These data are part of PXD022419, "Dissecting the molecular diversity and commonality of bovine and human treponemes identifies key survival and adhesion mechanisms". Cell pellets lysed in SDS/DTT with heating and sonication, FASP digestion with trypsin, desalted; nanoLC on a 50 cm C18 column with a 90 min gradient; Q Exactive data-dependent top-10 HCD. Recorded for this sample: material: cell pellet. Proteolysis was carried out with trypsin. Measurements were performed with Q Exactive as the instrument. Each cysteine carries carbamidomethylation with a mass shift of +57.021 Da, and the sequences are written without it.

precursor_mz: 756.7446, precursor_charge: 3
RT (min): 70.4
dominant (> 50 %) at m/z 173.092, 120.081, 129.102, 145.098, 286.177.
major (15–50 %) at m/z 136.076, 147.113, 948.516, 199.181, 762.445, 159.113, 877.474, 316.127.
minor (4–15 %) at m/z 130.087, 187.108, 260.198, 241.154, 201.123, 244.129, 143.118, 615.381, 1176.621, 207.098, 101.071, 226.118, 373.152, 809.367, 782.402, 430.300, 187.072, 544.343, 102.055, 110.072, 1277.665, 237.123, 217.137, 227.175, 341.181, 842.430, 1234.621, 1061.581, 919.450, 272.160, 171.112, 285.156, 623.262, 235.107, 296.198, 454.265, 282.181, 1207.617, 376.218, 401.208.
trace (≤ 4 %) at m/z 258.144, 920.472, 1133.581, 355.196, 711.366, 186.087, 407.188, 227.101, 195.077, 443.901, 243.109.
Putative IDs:
  TALISVYDKTDIADFANGLIK | confident, 99%
Precursor mass error: +3.1 ppm; Matched intensity: 78%; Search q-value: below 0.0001; Precursor neutral mass: 2267.212 Da
Peak assignments: Imm-F (120.081) | y1-H2O (129.102) | y1-NH3 (130.087) | Imm-Y (136.076) | GL-CO internal (143.118) | a2 (145.098) | y1 (147.113) | SV-CO internal (159.113) | GL internal (171.112) | b2 (173.092) | AN internal (186.087) | AD internal (187.072) | SV internal (187.108) | LI-CO internal (199.181) | IS internal (201.123) | LI internal (227.175) | ANG internal (243.109) | DK internal (244.129) | y2 (260.198) | NGL internal (285.156) | b3 (286.177) | YDK internal (407.188) | y4 (430.300) | y5 (544.343) | y6 (615.381) | y7 (762.445) | y15 2+ (842.430) | y8 (877.474) | y9 (948.516) | y10 (1061.581) | y11 (1176.621) | b11 (1207.617) | y12 (1277.665)